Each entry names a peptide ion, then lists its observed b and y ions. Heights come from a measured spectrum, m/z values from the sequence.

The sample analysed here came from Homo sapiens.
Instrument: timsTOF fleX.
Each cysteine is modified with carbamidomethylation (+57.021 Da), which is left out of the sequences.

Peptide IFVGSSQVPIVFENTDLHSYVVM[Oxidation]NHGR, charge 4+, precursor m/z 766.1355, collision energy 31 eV
<peaks>
• 261.160:46 (b2)
• 360.228:70 (b3)
• 417.250:77 (b4)
• 483.242:33 (y4)
• 539.759:54 (y9²⁺)
• 591.314:44 (b6)
• 664.830:53 (y11²⁺)
• 719.372:62 (b7)
• 722.344:59 (y12²⁺)
• 729.346:20 (y6)
• 772.867:37 (y13²⁺)
• 818.441:32 (b8)
• 829.889:32 (y14²⁺)
• 894.410:38 (y15²⁺)
• 967.944:42 (y16²⁺)
• 1017.479:29 (y17²⁺)
• 1028.578:37 (b10)
• 1074.021:40 (y18²⁺)
• 1122.547:100 (y19²⁺)
• 1172.081:44 (y20²⁺)
• 1215.569:10 (y10)
• 1328.653:34 (y11)
</peaks>

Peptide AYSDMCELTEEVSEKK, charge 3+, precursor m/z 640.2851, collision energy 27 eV
<peaks>
• 590.351:13 (y5)
• 676.324:94 (y11²⁺)
• 741.844:85 (y12²⁺)
• 799.358:100 (y13²⁺)
• 842.874:28 (y14²⁺)
• 924.406:99 (y15²⁺)
</peaks>

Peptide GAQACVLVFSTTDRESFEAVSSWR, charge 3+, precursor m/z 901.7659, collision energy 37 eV
<peaks>
• 488.192:27 (b5)
• 535.262:31 (y4)
• 587.261:60 (b6)
• 634.331:91 (y5)
• 700.345:64 (b7)
• 785.368:74 (y13²⁺)
• 879.408:79 (y15²⁺)
• 946.482:10 (b9)
• 952.942:62 (y16²⁺)
• 981.479:26 (y8)
• 1033.514:56 (b10)
• 1059.019:84 (y18²⁺)
• 1108.553:100 (y19²⁺)
• 1188.568:13 (y20²⁺)
• 1224.087:76 (y21²⁺)
</peaks>